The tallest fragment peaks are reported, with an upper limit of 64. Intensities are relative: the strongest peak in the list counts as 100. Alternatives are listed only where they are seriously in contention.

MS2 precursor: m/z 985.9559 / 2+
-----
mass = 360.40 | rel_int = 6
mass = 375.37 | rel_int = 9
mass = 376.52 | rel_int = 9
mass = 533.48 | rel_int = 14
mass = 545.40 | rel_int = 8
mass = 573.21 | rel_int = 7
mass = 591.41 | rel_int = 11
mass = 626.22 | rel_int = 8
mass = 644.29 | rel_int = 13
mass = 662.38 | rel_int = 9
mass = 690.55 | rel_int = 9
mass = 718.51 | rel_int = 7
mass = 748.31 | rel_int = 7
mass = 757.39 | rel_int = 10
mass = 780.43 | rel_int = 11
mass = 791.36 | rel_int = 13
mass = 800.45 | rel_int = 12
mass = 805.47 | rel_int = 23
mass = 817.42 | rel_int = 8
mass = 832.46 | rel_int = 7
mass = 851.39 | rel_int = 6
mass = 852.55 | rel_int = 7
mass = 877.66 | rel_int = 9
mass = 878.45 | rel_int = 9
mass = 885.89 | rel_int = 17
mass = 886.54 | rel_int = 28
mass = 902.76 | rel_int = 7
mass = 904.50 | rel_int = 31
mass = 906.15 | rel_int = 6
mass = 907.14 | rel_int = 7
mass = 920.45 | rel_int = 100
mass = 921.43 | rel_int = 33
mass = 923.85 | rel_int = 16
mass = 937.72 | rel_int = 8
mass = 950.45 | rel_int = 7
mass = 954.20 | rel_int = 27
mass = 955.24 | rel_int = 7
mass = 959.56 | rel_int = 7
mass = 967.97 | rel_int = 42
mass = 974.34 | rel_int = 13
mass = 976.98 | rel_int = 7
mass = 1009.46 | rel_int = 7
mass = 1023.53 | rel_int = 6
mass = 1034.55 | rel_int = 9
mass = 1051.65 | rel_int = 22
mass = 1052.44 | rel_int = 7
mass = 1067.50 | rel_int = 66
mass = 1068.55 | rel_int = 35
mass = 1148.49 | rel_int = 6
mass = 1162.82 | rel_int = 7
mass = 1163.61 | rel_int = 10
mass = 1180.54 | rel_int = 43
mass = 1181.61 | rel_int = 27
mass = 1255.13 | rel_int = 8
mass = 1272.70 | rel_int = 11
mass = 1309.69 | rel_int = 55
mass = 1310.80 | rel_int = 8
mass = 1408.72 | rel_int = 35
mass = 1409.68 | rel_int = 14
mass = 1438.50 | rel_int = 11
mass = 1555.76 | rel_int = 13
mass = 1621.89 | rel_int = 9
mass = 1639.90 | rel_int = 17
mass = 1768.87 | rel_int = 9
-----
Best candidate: AEAGSM[+15.9949]VELFN[+0.9840]GNTSLGEK
Match probability: 0.99
Also possible: -
Chemical formula: C82H131N21O33S | Monoisotopic mass: 1969.8939 Da | Mass error: +1.7 ppm | Backbone bonds with an ion: 11 of 18 | Measured neutral mass: 1969.897 Da
Annotated peaks:
- y5, 533.48
- b7-H2O, 644.29
- b7, 662.38
- y7, 748.31
- b8, 791.36
- y8, 805.47
- y17^2, 885.89
- b9, 904.50
- y9, 920.45
- y9 13C, 921.43
- y18^2, 950.45
- parent-H2O^2, 976.98
- a10, 1023.53
- b10, 1051.65
- y10, 1067.50
- y10 13C, 1068.55
- b11-H2O, 1148.49
- y11-NH3, 1163.61
- y11, 1180.54
- y11 13C, 1181.61
- y12, 1309.69
- y12 13C, 1310.80
- y13, 1408.72
- y13 13C, 1409.68
- b14, 1438.50
- y14, 1555.76

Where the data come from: The study's record names Bathymodiolus thermophilus and Bathymodiolus azoricus. Recorded for this sample: material: gill tissue. Peptides were generated by digestion with trypsin. Fragments were measured at unit resolution, so match them within 0.5 m/z.